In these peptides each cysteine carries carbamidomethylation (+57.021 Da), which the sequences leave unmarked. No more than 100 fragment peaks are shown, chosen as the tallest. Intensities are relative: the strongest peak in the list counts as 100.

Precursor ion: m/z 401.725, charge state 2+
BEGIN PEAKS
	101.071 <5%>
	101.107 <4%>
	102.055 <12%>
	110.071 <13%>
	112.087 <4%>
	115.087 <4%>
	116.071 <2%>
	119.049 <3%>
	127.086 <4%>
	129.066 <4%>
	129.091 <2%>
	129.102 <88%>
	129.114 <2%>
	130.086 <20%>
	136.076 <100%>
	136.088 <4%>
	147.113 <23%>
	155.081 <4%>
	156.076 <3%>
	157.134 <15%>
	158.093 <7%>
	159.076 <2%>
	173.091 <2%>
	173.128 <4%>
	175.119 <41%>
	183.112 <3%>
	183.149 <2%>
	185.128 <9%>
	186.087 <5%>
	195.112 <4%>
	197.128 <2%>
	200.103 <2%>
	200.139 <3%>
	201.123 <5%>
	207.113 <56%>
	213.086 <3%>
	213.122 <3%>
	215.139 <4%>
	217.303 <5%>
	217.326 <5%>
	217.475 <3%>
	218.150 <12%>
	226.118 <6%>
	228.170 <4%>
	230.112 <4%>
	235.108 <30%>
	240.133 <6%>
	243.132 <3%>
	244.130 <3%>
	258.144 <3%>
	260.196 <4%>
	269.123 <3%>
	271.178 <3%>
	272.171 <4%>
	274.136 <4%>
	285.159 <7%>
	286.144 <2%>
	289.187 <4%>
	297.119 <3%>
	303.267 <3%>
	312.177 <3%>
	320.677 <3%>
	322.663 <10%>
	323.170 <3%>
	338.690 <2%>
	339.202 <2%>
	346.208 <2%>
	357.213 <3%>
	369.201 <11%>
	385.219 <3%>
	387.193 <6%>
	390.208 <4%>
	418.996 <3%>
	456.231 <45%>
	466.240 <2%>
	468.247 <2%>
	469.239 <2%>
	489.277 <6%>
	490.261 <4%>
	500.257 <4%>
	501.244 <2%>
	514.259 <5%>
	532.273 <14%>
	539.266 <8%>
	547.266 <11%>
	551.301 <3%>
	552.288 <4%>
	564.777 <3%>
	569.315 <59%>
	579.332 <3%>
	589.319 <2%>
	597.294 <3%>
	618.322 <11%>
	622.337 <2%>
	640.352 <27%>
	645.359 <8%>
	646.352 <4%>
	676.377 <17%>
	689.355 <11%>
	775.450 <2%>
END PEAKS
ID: LAEVSQR
Confidence: 80%
Close rivals: LAEGREK 5%
Measured neutral mass: 801.435 Da
Peak annotations under the best match:
* 101.071 = Imm-Q
* 102.055 = Imm-E
* 112.087 = Imm-R-NH3
* 129.114 = Imm-R
* 157.134 = a2
* 158.093 = y1-NH3
* 175.119 = y1
* 185.128 = b2
* 390.208 = y3
* 489.277 = y4
* 618.322 = y5
* 689.355 = y6

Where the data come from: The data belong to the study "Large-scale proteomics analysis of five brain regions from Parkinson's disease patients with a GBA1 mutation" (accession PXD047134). Organism(s): Homo sapiens. Sample conditions: material: brain tissue; clinical group: control. Digest: trypsin. MS/MS on Q Exactive HF, fragmentation by HCD.